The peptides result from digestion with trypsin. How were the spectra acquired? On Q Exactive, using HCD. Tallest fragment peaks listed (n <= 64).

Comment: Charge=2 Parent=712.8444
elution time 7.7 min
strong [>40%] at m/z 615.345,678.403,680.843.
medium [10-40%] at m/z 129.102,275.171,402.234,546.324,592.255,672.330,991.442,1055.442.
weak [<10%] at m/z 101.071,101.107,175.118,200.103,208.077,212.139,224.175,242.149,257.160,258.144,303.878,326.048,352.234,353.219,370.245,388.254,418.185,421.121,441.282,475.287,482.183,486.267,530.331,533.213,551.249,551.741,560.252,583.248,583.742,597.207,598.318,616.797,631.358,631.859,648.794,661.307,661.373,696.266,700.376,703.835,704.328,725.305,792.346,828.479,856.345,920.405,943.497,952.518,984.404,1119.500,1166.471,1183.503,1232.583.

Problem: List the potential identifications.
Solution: {"KLQAQMKDC[Carbamidomethyl]M[Oxidation]R": "confident, 99%"}

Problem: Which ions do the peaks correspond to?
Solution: 101.071 [imm(Q)] | 101.107 [a1] | 175.118 [y1] | 224.175 [b2-H2O] | 352.234 [b3-H2O] | 353.219 [b3-NH3] | 370.245 [b3] | 418.185 [y3-CH4SO] | 441.282 [b4] | 482.183 [y3] | 533.213 [y4-CH4SO] | 560.252 [y9-CH4SO^2] | 583.248 [y9-H2O^2] | 583.742 [y9-NH3^2] | 592.255 [y9^2] | 597.207 [y4] | 616.797 [y10-CH4SO^2] | 648.794 [y10^2] | 661.307 [y5-CH4SO] | 680.843 [precursor-CH4SO^2] | 700.376 [b6] | 703.835 [precursor-H2O^2] | 704.328 [precursor-NH3^2] | 725.305 [y5] | 792.346 [y6-CH4SO] | 828.479 [b7] | 856.345 [y6] | 920.405 [y7-CH4SO] | 943.497 [b8] | 984.404 [y7] | 991.442 [y8-CH4SO] | 1055.442 [y8] | 1119.500 [y9-CH4SO] | 1166.471 [y9-NH3] | 1183.503 [y9] | 1232.583 [y10-CH4SO]

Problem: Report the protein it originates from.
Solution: Myosin-9 (MYH9, P35579), residues 1642 to 1652.